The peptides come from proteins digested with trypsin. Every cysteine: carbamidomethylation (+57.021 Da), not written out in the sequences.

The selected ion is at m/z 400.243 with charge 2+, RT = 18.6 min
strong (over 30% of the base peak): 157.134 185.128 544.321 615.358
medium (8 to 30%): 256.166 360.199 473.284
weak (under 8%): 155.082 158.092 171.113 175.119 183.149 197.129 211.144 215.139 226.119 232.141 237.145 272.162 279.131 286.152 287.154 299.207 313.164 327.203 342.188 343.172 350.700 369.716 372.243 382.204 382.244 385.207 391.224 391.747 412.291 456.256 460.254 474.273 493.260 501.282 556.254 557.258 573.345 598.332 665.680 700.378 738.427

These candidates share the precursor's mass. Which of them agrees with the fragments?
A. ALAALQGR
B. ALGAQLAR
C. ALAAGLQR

A, namely ALAALQGR. Matched ions (b and y): 10 for A, 3 for B and 8 for C.

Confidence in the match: 99%
Fragment ions: 175.12 [y1], 232.14 [y2], 360.20 [y3], 473.28 [y4], 237.15 [y4²⁺], 544.32 [y5], 615.36 [y6], 185.13 [b2], 256.17 [b3], 327.20 [b4], 158.09 [y1-NH3], 342.19 [y3-H2O], 343.17 [y3-NH3], 456.26 [y4-NH3], 598.33 [y6-NH3], 157.13 [a2], 299.21 [a4]